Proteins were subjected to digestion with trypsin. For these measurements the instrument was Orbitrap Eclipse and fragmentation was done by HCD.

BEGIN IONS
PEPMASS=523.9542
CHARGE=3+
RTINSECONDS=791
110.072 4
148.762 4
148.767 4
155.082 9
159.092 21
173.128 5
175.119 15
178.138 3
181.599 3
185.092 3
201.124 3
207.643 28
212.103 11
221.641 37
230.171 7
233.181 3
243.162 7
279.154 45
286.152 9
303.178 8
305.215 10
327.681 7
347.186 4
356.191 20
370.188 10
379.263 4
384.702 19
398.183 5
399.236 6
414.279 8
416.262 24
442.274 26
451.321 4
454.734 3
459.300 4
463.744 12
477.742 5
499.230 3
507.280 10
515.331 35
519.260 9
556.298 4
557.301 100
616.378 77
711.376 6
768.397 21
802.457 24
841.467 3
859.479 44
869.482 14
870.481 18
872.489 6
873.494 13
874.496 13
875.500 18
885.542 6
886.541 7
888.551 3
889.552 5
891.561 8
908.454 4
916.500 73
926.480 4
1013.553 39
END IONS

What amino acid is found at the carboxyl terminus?
The residue is arginine (R).

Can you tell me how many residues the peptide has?
A total of 11 residues.

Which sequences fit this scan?
(tmtpro)-HDPGGWTVIQR (0.99)

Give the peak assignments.
557.301 -> b2, 616.378 -> y5, 916.500 -> y8, 279.154 -> b2 2+, 859.479 -> y7, 1013.553 -> y9, 221.641 -> b1 2+, 515.331 -> y4, 442.274 -> b1, 802.457 -> y6, 416.262 -> y3, 159.092 -> immonium W, 768.397 -> b5, 356.191 -> b4 2+, 384.702 -> b5 2+, 175.119 -> y1, 212.103 -> internal PGG, 305.215 -> whole tag, 507.280 -> y9 2+, 519.260 -> b7-H2O 2+, 155.082 -> internal PG, 286.152 -> y2-NH3, 414.279 -> a1, 303.178 -> y2, 327.681 -> b3 2+, 399.236 -> y3-NH3, 711.376 -> b4, 477.742 -> b6 2+, 398.183 -> internal PGGW, 173.128 -> internal TV-CO, 347.186 -> b4-H2O 2+, 110.072 -> immonium H, 499.230 -> internal PGGWT, 841.467 -> y7-H2O, 201.124 -> internal TV

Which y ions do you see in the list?
y1, y2, y3, y4, y5, y6, y7, y8 and y9.

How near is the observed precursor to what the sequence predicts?
With a calculated m/z of 523.9534, the error comes to +1.5 ppm.

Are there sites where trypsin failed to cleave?
Count: 0.